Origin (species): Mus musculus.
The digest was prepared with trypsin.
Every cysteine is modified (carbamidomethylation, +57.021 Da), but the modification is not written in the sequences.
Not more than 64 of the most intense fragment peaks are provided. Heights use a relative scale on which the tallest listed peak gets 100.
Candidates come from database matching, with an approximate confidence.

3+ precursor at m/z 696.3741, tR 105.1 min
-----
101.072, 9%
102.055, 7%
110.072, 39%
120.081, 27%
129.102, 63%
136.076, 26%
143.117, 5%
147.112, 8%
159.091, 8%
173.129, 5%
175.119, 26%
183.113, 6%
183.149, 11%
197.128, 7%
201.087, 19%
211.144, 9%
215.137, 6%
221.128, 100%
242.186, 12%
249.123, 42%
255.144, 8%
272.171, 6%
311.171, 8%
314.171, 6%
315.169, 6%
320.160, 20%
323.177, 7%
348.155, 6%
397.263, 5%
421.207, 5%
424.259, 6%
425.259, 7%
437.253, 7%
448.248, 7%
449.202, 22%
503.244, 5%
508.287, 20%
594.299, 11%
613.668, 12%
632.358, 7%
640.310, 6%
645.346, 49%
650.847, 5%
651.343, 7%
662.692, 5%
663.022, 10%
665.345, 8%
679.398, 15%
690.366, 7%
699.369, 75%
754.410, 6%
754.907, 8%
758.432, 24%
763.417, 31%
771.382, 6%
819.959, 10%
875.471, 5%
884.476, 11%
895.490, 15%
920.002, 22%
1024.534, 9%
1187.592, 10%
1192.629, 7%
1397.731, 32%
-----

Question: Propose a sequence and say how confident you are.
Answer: TFAEIKPLYEHLHAYVR
Estimated probability: 0.99

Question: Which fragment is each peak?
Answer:
imm(E) 102.055
imm(H) 110.072
imm(F) 120.081
imm(Y) 136.076
y(1) 175.119
PL-28 internal 183.149
AE internal 201.087
PL internal 211.144
a(2) 221.128
IK internal 242.186
b(2) 249.123
AEI internal 314.171
b(3) 320.160
y(5)(2+) 323.177
FAE internal 348.155
a(4) 421.207
y(3) 437.253
y(7)(2+) 448.248
b(4) 449.202
y(4) 508.287
y(9)(2+) 594.299
y(15)(3+) 613.668
PLYEH internal 640.310
y(5) 645.346
y(10)(2+) 650.847
y(16)(3+) 662.692
y(16)(3+)+i 663.022
b(11)(2+) 665.345
prec-18(3+) 690.366
y(11)(2+) 699.369
y(12)-18(2+) 754.410
y(12)-17(2+) 754.907
y(6) 758.432
y(12)(2+) 763.417
y(13)(2+) 819.959
y(14)-18(2+) 875.471
y(14)(2+) 884.476
y(7) 895.490
y(15)(2+) 920.002
y(8) 1024.534
y(9) 1187.592
b(10) 1192.629
y(11) 1397.731